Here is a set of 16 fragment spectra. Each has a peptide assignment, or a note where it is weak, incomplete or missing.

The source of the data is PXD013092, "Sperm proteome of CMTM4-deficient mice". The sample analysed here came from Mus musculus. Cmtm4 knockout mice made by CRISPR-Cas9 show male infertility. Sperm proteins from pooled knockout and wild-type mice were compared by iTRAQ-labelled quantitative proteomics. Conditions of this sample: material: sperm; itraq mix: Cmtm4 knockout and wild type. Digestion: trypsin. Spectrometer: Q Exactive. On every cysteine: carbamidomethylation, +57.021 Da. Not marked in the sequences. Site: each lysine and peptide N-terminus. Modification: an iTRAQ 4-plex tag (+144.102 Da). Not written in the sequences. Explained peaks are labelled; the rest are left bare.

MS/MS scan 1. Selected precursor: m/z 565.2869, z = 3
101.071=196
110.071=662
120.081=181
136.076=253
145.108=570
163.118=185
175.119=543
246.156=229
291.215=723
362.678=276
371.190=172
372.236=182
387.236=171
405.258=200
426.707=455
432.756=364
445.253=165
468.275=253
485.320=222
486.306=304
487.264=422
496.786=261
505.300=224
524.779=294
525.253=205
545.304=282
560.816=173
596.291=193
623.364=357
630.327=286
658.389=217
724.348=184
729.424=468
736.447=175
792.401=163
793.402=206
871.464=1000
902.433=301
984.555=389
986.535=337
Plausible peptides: none found

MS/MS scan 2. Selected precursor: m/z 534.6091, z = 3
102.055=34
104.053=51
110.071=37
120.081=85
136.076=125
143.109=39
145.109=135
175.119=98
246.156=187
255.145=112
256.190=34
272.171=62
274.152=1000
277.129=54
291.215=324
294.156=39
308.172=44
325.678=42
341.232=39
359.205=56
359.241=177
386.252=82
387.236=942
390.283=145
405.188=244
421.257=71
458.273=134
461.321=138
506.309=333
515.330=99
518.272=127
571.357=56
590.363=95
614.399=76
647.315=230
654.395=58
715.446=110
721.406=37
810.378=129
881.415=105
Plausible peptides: not identified

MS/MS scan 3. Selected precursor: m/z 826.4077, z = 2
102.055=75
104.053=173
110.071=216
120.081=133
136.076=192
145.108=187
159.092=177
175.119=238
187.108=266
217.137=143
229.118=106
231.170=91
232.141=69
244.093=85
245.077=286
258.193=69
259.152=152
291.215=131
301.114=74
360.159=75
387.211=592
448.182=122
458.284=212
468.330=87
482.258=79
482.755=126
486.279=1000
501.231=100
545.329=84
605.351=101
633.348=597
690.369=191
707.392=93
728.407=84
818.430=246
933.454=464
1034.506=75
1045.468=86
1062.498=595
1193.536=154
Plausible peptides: no peptide assigned

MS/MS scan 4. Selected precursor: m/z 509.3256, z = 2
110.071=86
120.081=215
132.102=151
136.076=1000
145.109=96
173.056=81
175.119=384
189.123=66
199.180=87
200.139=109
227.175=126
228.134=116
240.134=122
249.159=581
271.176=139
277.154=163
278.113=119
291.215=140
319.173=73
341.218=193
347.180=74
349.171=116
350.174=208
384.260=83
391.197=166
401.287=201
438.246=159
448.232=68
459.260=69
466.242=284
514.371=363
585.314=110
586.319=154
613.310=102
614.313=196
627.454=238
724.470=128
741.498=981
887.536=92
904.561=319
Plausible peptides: no peptide assigned

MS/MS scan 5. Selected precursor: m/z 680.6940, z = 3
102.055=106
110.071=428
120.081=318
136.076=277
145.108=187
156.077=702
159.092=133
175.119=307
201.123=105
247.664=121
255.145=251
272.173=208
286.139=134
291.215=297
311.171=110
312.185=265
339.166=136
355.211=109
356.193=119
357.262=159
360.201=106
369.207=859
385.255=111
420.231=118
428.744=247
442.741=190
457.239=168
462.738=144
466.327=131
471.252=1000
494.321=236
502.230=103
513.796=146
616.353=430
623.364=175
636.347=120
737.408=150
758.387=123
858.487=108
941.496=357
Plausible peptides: no reliable match

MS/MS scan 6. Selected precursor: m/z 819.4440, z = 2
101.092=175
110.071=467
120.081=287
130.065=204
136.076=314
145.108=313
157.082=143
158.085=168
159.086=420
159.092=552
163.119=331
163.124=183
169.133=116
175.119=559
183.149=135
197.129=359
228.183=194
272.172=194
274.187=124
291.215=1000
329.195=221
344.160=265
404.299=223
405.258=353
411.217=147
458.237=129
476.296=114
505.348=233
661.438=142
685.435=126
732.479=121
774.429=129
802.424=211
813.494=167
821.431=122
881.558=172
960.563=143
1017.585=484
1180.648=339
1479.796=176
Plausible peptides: no reliable match

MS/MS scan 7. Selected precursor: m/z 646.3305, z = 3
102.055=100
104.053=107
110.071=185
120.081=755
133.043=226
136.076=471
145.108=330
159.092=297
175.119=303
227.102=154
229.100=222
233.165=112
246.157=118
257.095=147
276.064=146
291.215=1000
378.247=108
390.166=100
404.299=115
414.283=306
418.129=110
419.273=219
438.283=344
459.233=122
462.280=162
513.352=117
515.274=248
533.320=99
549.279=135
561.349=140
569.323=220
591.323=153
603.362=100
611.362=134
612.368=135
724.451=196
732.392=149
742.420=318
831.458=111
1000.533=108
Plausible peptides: not identified

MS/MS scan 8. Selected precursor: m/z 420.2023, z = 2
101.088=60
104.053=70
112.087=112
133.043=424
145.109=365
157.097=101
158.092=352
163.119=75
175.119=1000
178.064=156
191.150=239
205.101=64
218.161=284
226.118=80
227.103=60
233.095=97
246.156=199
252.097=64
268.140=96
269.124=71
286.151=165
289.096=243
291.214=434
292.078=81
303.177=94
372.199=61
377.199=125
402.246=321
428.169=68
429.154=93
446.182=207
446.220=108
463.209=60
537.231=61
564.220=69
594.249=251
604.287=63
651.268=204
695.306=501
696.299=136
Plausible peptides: none found

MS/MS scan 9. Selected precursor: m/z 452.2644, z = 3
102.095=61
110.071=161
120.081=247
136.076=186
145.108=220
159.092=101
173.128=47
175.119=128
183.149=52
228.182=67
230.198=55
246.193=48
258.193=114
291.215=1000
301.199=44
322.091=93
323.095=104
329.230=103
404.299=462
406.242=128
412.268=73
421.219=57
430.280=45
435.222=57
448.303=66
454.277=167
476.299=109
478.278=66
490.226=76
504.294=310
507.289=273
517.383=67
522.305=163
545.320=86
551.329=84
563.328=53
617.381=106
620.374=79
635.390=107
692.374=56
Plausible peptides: unassigned

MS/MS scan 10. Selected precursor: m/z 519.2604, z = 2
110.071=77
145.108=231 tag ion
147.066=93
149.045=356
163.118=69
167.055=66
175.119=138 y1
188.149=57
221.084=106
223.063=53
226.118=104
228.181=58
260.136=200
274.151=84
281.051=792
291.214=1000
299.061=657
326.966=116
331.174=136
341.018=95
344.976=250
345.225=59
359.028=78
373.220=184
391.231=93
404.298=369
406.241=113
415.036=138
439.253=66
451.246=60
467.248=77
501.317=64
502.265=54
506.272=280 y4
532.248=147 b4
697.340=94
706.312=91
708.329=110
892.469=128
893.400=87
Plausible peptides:
  SGQDPYAR 40%

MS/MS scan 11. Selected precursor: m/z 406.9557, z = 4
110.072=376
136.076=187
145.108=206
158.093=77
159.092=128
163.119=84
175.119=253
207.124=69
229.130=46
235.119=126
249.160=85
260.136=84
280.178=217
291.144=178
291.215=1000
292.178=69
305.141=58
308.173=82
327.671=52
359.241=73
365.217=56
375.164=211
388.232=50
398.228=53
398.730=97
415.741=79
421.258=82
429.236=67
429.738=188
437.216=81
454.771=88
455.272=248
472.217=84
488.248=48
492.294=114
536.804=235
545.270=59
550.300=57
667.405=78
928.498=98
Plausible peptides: not identified

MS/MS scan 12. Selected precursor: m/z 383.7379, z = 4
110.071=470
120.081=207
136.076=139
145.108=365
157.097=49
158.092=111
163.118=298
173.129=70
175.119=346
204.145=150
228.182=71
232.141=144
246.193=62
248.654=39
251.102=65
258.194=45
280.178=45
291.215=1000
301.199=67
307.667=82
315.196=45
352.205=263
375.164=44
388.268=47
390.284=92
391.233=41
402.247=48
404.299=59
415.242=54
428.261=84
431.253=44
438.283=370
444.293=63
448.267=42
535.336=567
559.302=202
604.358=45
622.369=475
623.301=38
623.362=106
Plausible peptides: no reliable match

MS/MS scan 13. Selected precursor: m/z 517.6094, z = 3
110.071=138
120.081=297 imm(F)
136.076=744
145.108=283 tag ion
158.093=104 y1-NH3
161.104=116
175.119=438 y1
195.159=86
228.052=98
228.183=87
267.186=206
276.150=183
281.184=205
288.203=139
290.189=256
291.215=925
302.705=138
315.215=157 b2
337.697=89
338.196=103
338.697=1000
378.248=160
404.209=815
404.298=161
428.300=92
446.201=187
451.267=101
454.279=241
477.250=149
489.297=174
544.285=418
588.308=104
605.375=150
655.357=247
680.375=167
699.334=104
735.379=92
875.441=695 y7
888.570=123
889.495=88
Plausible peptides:
  GLFVDPARDNFR 45%
  IIGRCTGTATNSR 5%

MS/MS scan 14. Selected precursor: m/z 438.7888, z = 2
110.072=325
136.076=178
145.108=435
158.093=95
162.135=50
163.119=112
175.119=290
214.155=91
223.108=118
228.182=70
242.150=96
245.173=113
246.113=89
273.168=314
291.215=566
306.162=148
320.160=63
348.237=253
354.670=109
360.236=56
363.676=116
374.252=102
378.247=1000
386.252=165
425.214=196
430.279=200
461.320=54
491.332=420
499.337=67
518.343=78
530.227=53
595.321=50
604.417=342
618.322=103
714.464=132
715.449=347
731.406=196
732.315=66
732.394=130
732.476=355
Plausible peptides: no reliable match

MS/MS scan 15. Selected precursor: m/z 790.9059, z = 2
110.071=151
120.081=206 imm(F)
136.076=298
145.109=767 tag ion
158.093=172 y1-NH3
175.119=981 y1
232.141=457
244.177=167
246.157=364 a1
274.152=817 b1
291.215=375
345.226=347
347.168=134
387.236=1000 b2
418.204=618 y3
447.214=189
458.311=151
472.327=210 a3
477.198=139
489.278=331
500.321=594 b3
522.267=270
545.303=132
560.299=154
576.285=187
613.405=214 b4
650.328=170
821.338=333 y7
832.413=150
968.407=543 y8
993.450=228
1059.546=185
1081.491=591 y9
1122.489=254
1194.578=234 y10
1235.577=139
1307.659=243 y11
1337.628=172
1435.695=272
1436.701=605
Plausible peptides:
  ELILFSNSDNER 95%

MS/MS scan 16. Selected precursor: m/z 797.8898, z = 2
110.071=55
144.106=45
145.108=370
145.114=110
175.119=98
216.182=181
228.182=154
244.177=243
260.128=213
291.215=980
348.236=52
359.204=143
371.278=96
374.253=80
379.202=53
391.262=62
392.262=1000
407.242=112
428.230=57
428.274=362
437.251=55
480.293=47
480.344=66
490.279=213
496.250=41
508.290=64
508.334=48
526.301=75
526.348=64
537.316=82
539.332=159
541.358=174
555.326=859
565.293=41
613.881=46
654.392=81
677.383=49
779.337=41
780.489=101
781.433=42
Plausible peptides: unassigned